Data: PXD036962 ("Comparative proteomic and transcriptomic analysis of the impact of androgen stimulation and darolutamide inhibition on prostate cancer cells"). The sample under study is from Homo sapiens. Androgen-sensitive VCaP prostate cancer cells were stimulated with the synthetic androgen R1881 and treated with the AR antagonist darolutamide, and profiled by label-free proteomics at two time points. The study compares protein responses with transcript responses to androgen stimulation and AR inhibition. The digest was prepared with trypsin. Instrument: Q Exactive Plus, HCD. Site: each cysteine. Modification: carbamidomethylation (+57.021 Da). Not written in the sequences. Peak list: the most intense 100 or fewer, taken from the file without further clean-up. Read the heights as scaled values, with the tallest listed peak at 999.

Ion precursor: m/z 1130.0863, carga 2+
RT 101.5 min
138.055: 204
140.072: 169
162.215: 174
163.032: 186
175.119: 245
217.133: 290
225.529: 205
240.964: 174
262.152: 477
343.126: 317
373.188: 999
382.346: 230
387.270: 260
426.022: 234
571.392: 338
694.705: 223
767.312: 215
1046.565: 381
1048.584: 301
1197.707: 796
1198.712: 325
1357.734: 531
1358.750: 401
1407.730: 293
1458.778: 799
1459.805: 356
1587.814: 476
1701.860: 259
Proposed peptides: {"DAPFQLETCPLTTVDALVLR": 0.90}
Mods: only the fixed ones; Chemical formula: C100H163N25O32S; Precursor error: -1.6 ppm; Explained intensity: 38%; Bonds covered: 7 of 19; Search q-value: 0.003; From protein: Transmembrane protein 161A (TMEM161A, Q9NX61); Position in protein: 79-98
Fragment assignments: {"1458.778": "y13", "1197.707": "y11", "1357.734": "y12", "1587.814": "y14", "571.392": "y5", "1198.712": "y11 M+1", "387.270": "y3", "175.119": "y1"}